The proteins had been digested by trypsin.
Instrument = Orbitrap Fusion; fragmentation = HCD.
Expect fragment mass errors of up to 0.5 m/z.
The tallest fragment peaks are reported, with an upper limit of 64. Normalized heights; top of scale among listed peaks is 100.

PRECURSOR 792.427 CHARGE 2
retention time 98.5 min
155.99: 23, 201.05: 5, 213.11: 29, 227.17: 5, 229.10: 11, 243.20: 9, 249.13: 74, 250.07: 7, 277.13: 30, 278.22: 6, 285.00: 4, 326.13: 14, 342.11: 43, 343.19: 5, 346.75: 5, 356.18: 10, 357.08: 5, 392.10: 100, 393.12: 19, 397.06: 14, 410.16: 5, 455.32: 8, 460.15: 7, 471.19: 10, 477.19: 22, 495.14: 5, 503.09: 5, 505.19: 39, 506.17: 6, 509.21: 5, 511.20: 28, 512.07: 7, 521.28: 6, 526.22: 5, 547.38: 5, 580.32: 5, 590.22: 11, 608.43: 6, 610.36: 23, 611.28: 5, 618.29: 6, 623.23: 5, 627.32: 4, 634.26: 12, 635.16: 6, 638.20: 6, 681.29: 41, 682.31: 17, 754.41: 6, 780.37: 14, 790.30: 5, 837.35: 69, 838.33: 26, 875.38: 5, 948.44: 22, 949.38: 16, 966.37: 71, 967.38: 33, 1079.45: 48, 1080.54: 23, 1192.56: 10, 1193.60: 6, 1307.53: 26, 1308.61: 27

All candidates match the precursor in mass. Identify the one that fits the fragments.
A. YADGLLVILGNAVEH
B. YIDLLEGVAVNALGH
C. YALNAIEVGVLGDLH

Best fit: B
Ion types: b and y; matched: 4 for A, 17 for B and 3 for C.

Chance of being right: 99%
Fragment ions:
155.99: y1 +H
213.11: y2 +G
326.13: y3 +L
397.06: y4 +A
511.20: y5 +N
610.36: y6 +V
681.29: y7 +A
780.37: y8 +V
837.35: y9 +G
966.37: y10 +E
1079.45: y11 +L
1192.56: y12 +L
1307.53: y13 +D
277.13: b2 +YI
392.10: b3 +D
505.19: b4 +L
618.29: b5 +L
948.44: y10-H2O
249.13: a2
477.19: a4
590.22: a5
875.38: a8
393.12: b3 13C
506.17: b4 13C
512.07: y5 13C
611.28: y6 13C
682.31: y7 13C
838.33: y9 13C
967.38: y10 13C
1080.54: y11 13C
1193.60: y12 13C